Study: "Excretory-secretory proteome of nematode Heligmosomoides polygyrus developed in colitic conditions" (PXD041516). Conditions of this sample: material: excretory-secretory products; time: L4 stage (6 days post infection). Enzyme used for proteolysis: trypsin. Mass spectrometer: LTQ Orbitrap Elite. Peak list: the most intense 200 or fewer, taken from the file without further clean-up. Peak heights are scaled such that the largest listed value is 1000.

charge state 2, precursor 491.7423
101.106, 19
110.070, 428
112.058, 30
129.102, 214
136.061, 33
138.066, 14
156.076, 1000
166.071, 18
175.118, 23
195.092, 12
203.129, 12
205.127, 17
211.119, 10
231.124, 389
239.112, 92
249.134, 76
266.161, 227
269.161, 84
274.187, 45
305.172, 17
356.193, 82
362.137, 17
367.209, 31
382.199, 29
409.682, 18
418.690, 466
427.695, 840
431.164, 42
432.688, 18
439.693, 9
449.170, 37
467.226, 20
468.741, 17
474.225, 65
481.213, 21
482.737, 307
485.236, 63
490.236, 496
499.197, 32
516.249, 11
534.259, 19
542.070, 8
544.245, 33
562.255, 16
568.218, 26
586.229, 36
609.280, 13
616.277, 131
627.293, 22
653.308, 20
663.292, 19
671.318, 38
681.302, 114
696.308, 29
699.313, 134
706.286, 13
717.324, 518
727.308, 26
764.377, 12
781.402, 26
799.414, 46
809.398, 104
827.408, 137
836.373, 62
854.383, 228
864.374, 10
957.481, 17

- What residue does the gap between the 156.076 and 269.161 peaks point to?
  It works out to 113.085, which fits leucine or isoleucine (L/I) (residue mass 113.084).

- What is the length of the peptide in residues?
  8 residues.

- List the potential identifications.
  1. KHTMESLH	99%

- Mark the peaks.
  y1 at 156.076; y7 2+ at 427.695; y6 at 717.324; y7-H2O 2+ at 418.690; imm H at 110.070; prec-H2O 2+ at 482.737; y7 at 854.383; b2 at 266.161; b7 at 827.408; y6-H2O at 699.313; y5 at 616.277; b7-H2O at 809.398; internal HT at 239.112; y2 at 269.161; y3 at 356.193; b2-NH3 at 249.134; y4 at 485.236; y7-H2O at 836.373; a7 at 799.414; internal TMES at 449.170; internal HTME at 499.197; b3 at 367.209; b6-H2O at 696.308; b5 at 627.293; y4-H2O at 467.226; a1 at 101.106; internal TME at 362.137; y1-H2O at 138.066; b5-H2O at 609.280; internal HT-CO at 211.119

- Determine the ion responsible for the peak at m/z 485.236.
  Ion y4 is the peak at m/z 485.236: the last 4 residues (ESLH), charge 1+.

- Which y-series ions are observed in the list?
  y1, y2, y3, y4, y5, y6 and y7.

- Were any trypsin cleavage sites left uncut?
  1 found, after K1.